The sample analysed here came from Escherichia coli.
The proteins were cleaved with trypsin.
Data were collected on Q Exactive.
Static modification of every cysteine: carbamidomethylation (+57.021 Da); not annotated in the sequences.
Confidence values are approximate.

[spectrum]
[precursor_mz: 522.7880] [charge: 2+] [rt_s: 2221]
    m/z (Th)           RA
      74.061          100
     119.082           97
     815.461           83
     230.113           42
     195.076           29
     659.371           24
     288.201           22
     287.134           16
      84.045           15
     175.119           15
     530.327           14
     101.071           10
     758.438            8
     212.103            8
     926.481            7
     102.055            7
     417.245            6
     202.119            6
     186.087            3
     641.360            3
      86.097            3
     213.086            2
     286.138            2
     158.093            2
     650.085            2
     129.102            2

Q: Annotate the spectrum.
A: 175.119 -> y1 +R, 288.201 -> y2 +I, 417.245 -> y3 +E, 530.327 -> y4 +L, 659.371 -> y5 +E, 758.438 -> y6 +V, 815.461 -> y7 +G, 230.113 -> b2 +TQ, 287.134 -> b3 +G, 158.093 -> y1-17, 641.360 -> y5-18, 212.103 -> b2-18, 213.086 -> b2-17, 74.061 -> a1, 202.119 -> a2, 186.087 -> int(QG), 286.138 -> int(GVE), 84.045 -> immonium E-18, 86.097 -> immonium L/I, 101.071 -> immonium Q, 102.055 -> immonium E

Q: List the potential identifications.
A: TQGVELEIR
Chance of being right: 0.99

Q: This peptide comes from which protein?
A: Outer membrane lipoprotein SlyB (slyB, P0A906), residues 109 to 117.

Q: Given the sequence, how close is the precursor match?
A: theoretical_mz=522.7878; error=+0.3 ppm.

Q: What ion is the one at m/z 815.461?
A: The peak at m/z 815.461 is assigned to y7, which represents the last 7 residues (GVELEIR), charge 1+.

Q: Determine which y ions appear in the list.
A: y1, y2, y3, y4, y5, y6 and y7.